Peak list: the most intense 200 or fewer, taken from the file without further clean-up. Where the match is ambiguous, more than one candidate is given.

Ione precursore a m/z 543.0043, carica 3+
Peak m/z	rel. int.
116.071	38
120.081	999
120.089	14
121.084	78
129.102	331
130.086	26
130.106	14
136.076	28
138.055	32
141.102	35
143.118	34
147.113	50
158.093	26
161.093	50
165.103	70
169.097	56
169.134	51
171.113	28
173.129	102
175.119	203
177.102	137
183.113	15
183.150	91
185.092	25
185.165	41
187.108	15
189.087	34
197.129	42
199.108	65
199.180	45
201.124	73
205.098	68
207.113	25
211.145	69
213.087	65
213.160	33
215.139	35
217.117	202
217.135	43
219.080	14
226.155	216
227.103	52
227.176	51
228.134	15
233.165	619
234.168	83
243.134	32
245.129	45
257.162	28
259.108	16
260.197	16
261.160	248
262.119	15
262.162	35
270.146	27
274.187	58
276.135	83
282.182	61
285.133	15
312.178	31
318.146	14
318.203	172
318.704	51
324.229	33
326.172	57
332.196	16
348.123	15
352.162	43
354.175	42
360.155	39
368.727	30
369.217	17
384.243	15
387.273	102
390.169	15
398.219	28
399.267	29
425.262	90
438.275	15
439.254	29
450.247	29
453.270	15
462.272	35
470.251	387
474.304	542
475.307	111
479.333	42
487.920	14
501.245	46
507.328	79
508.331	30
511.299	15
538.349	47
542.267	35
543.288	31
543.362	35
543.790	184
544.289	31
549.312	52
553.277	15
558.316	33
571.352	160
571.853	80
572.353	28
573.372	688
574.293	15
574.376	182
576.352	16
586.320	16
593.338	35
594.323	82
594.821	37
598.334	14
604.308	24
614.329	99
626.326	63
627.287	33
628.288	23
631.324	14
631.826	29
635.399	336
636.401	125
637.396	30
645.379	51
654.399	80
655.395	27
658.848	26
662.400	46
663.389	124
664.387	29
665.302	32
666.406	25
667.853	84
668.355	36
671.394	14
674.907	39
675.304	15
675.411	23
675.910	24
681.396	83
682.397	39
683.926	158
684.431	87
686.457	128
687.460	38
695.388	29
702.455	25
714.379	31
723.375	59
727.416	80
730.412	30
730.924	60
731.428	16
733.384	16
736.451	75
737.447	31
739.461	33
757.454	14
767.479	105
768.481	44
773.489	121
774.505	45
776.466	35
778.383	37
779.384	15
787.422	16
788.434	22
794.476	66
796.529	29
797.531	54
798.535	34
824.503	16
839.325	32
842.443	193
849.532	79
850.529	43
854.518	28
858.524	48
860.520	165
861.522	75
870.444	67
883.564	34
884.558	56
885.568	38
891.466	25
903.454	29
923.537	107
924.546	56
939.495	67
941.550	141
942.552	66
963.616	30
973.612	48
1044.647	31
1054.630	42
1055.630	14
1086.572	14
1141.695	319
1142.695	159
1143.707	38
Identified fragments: immonium F = 120.081, y5 = 573.372, a2 = 233.165, y4 = 474.304, y12^2+ = 635.399, y11 = 1141.695, b2 = 261.160, internal PK = 226.155, y1 = 175.119, y5 isotope = 574.376, y8 = 860.520, y11^2+ = 571.352, y11 isotope = 1142.695, y13^2+ = 683.926, b9 = 941.550, y6 = 686.457, y7 = 773.489, y4 isotope = 475.307, b9-H2O = 923.537, b7 = 767.479, internal IS-CO = 173.129, y3 = 387.273, y13^2+ isotope = 684.431, a2 isotope = 234.168, b6 = 654.399, y11^2+ isotope = 571.853, internal PKPAI = 507.328, immonium F isotope = 121.084, y8 isotope = 861.522, internal IS = 201.124, b9 isotope = 942.552, internal PAI = 282.182, y2 = 274.187, b9-H2O isotope = 924.546, internal PA = 169.097, y9 = 973.612, internal FP = 245.129, b7 isotope = 768.481, internal FP-CO = 217.135, b10 = 1054.630, internal IV-CO = 185.165, y6 isotope = 687.460, y11 2nd isotope = 1143.707, b9-H2O^2+ = 462.272, internal PA-CO = 141.102, b2 isotope = 262.162, internal IV = 213.160, y10 = 1044.647, internal PKPAI isotope = 508.331, b8 = 854.518, y11^2+ 2nd isotope = 572.353, y2-NH3 = 257.162, y1-NH3 = 158.093, internal VS = 187.108, internal IS-H2O = 183.113, b7^2+ = 384.243, b10 isotope = 1055.630, y14^2+ = 757.454
Proposed sequence: LFPKPAISSIVSIVR - 99%
Modified residues: none
Explained intensity: 53%
Cleavages seen: 14 of 14

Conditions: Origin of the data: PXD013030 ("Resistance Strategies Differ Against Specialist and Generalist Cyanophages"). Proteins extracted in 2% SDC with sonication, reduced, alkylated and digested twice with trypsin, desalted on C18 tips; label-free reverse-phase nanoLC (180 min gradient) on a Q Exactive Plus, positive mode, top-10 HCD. Recorded for this sample: organism: Synechococcus; treatment: cyanophage infection. The peptides result from digestion with trypsin. MS/MS fragmentation: HCD.